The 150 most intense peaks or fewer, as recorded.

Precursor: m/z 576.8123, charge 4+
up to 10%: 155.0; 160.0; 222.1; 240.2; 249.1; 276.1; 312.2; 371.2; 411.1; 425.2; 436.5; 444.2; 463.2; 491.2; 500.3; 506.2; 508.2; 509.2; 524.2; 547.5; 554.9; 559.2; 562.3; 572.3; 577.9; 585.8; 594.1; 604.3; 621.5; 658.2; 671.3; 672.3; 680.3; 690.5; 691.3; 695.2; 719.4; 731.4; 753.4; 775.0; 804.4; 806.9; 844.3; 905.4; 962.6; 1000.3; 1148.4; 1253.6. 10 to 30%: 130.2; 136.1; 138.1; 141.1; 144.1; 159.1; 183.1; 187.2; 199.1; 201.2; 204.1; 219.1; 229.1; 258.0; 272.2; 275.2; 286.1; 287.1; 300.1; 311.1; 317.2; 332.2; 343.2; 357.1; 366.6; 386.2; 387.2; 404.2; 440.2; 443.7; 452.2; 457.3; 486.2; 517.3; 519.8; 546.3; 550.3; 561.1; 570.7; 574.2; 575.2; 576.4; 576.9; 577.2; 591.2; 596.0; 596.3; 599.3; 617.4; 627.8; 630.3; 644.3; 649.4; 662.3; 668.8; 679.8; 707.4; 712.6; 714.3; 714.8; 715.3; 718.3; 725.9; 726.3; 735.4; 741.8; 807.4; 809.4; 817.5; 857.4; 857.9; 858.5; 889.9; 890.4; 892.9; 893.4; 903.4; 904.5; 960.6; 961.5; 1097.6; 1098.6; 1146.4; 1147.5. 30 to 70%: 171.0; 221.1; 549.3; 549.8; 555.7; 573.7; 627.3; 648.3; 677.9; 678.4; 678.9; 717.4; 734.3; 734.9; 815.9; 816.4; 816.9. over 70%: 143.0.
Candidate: GLGDLAM(ox)YLTGVHGVRPPHLGK
Certainty: 0.99
Elemental formula: C103H166N30O28S; Monoisotopic mass: 2303.2209 Da; Precursor error: -0.3 ppm; Matched intensity: 25%; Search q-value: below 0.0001; Protein's organism: Trichodesmium erythraeum
Annotation: [(136.1, "imm(Y)"), (143.0, "a_2"), (171.0, "b_2"), (204.1, "y_2"), (317.2, "y_3"), (343.2, "b_4"), (549.3, "y_10^2"), (554.9, "b_11^2"), (604.3, "b_12^2"), (627.3, "y_12^2"), (648.3, "y_6"), (649.4, "y_6 iso1"), (677.9, "y_13^2"), (734.9, "y_14^2"), (804.4, "y_7"), (816.4, "y_15^2"), (903.4, "y_8"), (960.6, "y_9"), (961.5, "y_9 iso1"), (1097.6, "y_10"), (1098.6, "y_10 iso1"), (1253.6, "y_12")]

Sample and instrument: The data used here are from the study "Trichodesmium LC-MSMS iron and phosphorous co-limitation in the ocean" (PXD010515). The sample originates from Trichodesmium erythraeum IMS101. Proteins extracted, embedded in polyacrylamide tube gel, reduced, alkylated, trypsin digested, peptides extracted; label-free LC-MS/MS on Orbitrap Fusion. Conditions of this sample: strain: IMS101. Proteins were cut into peptides with trypsin. Acquisition was done on Orbitrap Fusion. Low-resolution MS/MS; allow 0.5 m/z on fragment masses.